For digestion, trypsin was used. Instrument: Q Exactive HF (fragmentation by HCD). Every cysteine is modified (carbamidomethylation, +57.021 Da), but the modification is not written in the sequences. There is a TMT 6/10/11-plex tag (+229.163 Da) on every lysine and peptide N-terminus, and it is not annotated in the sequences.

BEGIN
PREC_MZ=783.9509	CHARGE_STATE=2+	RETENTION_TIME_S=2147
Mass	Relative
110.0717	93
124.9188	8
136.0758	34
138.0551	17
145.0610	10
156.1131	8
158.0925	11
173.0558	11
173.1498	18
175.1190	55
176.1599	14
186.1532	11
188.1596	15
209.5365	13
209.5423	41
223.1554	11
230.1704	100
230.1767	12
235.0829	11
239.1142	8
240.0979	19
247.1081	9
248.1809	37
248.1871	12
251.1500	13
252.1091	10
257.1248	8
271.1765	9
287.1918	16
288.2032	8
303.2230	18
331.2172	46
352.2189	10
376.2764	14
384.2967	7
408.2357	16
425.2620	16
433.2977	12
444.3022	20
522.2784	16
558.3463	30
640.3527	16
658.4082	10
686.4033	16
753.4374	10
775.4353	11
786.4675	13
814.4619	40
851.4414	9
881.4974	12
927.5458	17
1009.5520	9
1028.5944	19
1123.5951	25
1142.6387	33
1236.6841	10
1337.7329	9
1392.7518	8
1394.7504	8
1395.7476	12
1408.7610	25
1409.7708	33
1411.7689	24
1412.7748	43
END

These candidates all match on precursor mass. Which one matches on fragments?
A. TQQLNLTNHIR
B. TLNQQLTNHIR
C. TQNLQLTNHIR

Answer: B
For the b and y ions, the match counts are 12 for A, 17 for B and 14 for C.

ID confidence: confident, 99%
Assignments:
imm(H) 110.0717
y1-17 158.0925
y1 175.1190
internal HI-28 223.1554
cleaved tag 230.1704
internal HI 251.1500
internal NH 252.1091
internal QQ 257.1248
y2-17 271.1765
y2 288.2032
a1 303.2230
b1 331.2172
y3-17 408.2357
y3 425.2620
b2 444.3022
y4-17 522.2784
b3 558.3463
y5 640.3527
a4 658.4082
b4 686.4033
y6 753.4374
precursor-17(2+) 775.4353
a5 786.4675
b5 814.4619
y7 881.4974
b6 927.5458
y8 1009.5520
b7 1028.5944
y9 1123.5951
b8 1142.6387
y10 1236.6841